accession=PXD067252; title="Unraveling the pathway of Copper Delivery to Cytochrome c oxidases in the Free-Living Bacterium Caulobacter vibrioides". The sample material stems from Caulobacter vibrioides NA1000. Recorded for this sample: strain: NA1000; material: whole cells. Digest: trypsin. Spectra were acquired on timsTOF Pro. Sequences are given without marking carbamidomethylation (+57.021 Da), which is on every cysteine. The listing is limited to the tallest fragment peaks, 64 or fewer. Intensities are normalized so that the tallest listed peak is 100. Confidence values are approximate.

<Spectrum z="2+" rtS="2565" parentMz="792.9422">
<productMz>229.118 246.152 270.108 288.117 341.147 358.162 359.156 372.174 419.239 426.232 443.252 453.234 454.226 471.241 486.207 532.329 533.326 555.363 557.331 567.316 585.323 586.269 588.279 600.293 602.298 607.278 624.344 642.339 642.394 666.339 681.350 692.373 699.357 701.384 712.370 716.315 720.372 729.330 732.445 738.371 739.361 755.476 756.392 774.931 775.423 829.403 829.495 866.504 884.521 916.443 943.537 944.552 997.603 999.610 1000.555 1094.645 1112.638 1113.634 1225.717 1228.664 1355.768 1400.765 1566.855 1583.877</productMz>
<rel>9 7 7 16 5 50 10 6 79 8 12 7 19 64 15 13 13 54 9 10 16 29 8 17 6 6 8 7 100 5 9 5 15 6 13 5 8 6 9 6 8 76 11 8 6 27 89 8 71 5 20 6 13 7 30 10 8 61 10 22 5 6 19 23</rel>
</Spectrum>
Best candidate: LATADLGNPSLLPFR - 0.99
Modifications: none
Calculated mass: 1583.8671 Da
Cleavages seen: 9 of 14
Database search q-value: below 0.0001
Protein's organism: Caulobacter vibrioides
Peak identities: 270.108 is TAD-H2O internal | 288.117 is TAD internal | 359.156 is ATAD internal | 419.239 is y3 | 454.226 is b5-H2O | 532.329 is y4 | 557.331 is y10++ | 567.316 is b6-H2O | 585.323 is b6 | 624.344 is b7-H2O | 642.339 is b7 | 692.373 is y13-NH3++ | 732.445 is y6 | 738.371 is b8-H2O | 739.361 is b8-NH3 | 756.392 is b8 | 829.495 is y7 | 943.537 is y8 | 1000.555 is y9 | 1113.634 is y10 | 1228.664 is y11 | 1400.765 is y13
Looks chimeric with: VEELDLELSPVLAR [z=2] - 229.118 is b2 | 358.162 is b3 | 555.363 is y5 | 586.269 is b5 | 642.394 is y6 | 699.357 is b6 | 755.476 is y7 | 884.521 is y8 | 997.603 is y9 | 1112.638 is y10 | 1225.717 is y11